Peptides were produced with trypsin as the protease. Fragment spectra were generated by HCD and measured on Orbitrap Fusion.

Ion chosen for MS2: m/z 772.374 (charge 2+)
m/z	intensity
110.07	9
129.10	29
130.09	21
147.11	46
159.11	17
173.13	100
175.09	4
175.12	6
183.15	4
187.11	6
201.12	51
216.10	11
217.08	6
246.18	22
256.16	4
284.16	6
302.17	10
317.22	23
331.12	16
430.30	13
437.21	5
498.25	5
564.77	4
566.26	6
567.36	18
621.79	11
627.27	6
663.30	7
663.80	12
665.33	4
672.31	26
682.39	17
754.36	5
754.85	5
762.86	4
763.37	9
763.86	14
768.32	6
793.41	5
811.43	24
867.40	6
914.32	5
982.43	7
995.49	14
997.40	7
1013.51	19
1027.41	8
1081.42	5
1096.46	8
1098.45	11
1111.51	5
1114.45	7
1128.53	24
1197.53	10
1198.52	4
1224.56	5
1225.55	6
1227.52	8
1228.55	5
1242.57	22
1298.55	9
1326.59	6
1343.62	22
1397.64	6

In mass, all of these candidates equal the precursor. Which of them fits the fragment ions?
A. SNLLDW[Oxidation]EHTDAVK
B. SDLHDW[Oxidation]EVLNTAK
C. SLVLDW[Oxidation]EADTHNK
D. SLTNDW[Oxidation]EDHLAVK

Select D (SLTNDW[Oxidation]EDHLAVK). b and y ions matched: 6 for A, 6 for B, 5 for C and 20 for D.

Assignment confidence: 0.90
Assigned peaks: y(1) 147.11, y(2) 246.18, y(3) 317.22, y(4) 430.30, y(5) 567.36, y(6) 682.39, y(7) 811.43, y(8) 1013.51, y(9) 1128.53, y(9)^2+ 564.77, y(10) 1242.57, y(10)^2+ 621.79, y(11) 1343.62, y(11)^2+ 672.31, b(2) 201.12, b(3) 302.17, b(9) 1114.45, b(10) 1227.52, b(11) 1298.55, b(12) 1397.64, y(1)-H2O 129.10, y(1)-NH3 130.09, y(7)-H2O 793.41, y(8)-H2O 995.49, y(8)-H2O^2+ 498.25, y(9)-NH3 1111.51, y(10)-H2O 1224.56, y(10)-NH3 1225.55, y(11)-NH3 1326.59, y(11)-H2O^2+ 663.30, y(11)-NH3^2+ 663.80, b(3)-H2O 284.16, a(2) 173.13, prec-H2O^2+ 763.37, prec-NH3^2+ 763.86, internal TN 216.10, internal TND 331.12, internal DHLA 437.21, imm(H) 110.07